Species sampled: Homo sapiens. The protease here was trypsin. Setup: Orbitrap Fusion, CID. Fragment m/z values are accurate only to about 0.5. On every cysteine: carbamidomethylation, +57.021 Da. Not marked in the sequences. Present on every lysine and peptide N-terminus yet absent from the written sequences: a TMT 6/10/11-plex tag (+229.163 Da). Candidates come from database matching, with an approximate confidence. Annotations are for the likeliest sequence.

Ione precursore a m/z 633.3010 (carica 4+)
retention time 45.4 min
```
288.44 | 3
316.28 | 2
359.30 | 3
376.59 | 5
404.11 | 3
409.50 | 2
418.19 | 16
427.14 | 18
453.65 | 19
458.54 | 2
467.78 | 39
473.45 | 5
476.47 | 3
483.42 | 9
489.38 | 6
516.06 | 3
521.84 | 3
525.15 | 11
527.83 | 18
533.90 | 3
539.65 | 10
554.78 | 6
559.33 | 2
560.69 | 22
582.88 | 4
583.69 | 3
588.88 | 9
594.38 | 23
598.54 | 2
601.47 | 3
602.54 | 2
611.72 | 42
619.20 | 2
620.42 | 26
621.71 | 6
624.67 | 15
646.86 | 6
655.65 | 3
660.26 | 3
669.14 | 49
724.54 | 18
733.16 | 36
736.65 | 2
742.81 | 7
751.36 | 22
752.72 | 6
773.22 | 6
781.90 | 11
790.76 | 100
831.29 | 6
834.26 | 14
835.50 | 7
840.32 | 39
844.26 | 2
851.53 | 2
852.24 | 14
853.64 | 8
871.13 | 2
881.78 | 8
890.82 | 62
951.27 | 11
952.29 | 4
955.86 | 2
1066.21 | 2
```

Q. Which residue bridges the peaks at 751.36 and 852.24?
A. Gap of 100.88 observed, consistent with residue mass 101.05 for threonine (T).

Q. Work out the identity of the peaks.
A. y10^2 (582.88), y11^2 (611.72), y12^2 (669.14), y13^2 (733.16), y14^2 (790.76), y15^2 (840.32), y16^2 (890.82), b1 (359.30), b3 (620.42), b4 (751.36), b5 (852.24), b6 (951.27), b5-H2O (834.26), b6 iso1 (952.29)

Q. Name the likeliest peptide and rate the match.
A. ENFMTVDQDGSGTVEHHELR (prob. 0.99)

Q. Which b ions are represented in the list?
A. b1, b3, b4, b5 and b6.

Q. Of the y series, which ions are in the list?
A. y10, y11, y12, y13, y14, y15 and y16.

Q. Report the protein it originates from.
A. Grancalcin (GCA, P28676), residues 126 to 145.

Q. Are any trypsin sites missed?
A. No, none.